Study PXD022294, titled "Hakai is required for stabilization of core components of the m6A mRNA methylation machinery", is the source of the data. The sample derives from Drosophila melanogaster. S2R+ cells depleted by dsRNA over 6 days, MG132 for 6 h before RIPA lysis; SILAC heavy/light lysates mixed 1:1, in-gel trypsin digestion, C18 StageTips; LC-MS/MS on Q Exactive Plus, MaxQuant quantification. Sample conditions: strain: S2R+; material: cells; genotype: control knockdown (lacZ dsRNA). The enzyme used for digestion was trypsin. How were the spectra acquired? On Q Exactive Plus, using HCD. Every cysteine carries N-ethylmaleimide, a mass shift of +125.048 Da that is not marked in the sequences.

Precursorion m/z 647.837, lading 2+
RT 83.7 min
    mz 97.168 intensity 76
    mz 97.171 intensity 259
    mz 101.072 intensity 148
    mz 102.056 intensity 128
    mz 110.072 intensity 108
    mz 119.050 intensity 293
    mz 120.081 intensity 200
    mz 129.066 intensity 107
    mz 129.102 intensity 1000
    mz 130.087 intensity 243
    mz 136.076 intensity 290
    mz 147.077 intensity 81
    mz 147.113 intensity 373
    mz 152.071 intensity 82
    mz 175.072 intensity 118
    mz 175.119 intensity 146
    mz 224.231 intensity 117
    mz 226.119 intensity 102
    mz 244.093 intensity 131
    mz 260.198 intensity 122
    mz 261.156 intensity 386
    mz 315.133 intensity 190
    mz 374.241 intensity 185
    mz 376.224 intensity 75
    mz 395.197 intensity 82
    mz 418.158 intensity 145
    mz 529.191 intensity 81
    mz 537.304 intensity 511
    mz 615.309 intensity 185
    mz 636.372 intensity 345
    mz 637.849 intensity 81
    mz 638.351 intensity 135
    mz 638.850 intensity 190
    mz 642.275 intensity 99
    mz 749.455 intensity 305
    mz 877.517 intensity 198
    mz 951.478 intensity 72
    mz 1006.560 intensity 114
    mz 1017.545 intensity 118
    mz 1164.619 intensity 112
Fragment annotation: y1 +K (147.113); y2 +N (261.156); y3 +I (374.241); y4 +Y (537.304); y5 +V (636.372); y6 +I (749.455); y7 +Q (877.517); y8 +E (1006.560); b2 +SS (175.072); b4 +NE (418.158); y1-H2O (129.102); y1-NH3 (130.087); b5-NH3 (529.191); b6-NH3 (642.275); a2 (147.077); NE internal (244.093); IVY internal (376.224); Imm-Q (101.072); Imm-E (102.056); Imm-Y (136.076)
Candidates, best first: {"SSNEQIVYINK": "99%"}
Calculated mass: 1293.6565 Da
Matched intensity: 64%
Cleavages seen: 9 of 10
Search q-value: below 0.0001
Source protein: Nuclear pore membrane glycoprotein 210 (Gp210, A1Z6H7)
Location: 1481-1491
Observed mass: 1293.659 Da
Order taken from the database: none